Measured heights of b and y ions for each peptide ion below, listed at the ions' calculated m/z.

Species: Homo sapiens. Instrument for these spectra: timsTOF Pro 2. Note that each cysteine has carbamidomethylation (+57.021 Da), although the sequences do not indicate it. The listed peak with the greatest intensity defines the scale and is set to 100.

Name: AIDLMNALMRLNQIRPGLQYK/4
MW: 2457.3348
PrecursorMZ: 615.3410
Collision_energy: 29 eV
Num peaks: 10
300.155 46 b3
310.176 37 y2
413.239 49 b4
608.340 100 y5
808.956 59 y13++
865.498 40 y14++
901.017 51 y15++
926.008 34 b16++
1023.559 36 y17++
1080.101 50 y18++

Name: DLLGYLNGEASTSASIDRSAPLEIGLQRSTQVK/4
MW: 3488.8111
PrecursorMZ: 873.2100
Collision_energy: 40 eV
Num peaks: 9
229.118 73 b2
342.202 56 b3
399.224 100 b4
562.287 30 b5
789.414 60 b7
846.436 62 b8
1049.584 72 y19++
1128.619 29 y21++
1258.711 83 y11

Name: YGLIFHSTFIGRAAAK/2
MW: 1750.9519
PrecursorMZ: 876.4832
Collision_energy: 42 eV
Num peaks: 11
334.176 71 b3
573.347 77 y6
731.388 43 b6
833.499 41 y8
919.467 44 b8
934.547 8 y9
1021.579 100 y10
1158.638 81 y11
1179.620 10 b10
1305.706 51 y12
1418.790 57 y13

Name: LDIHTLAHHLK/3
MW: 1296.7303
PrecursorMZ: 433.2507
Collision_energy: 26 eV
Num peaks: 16
342.202 35 b3
397.256 33 y3
410.245 56 y7++
478.775 100 y8++
479.261 40 b4
519.778 46 b9++
534.315 32 y4
535.317 32 y9++
576.320 53 b10++
580.309 26 b5
592.830 79 y10++
605.352 35 y5
693.393 33 b6
718.436 25 y6
819.484 36 y7
1038.548 35 b9